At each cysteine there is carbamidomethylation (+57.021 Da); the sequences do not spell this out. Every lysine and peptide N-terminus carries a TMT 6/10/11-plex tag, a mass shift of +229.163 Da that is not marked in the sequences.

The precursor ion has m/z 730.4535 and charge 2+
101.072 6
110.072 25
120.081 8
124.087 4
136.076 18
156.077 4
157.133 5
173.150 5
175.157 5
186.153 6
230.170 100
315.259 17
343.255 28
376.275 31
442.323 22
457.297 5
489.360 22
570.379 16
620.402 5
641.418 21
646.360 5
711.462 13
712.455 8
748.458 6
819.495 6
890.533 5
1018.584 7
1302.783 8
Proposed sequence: LVQAAQMLK [0.99]
Calculated monoisotopic mass: 1458.8998 Da; Precursor mass error: -5.0 ppm; Share of listed intensity explained: 73%; Backbone bonds with an ion: 8 of 8; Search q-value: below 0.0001; From protein: Vinculin (vclb, A0A0S2I7K2); Protein positions: 88-96; Residues the ladder does not order: none
Interpreted peaks: whole tag 230.170, y1 376.275, b1 343.255, y2 489.360, b2 442.323, b4 641.418, a1 315.259, b3 570.379, b5 712.455, y7 1018.584, y5 819.495, y4 748.458, immonium Q 101.072, y6 890.533, y3 620.402

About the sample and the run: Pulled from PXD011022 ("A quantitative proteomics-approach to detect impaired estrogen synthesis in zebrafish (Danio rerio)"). The sample was taken from Danio rerio. Sample details: material: testis; time: 21 days exposure. The digesting enzyme was trypsin. Data acquired on Q Exactive.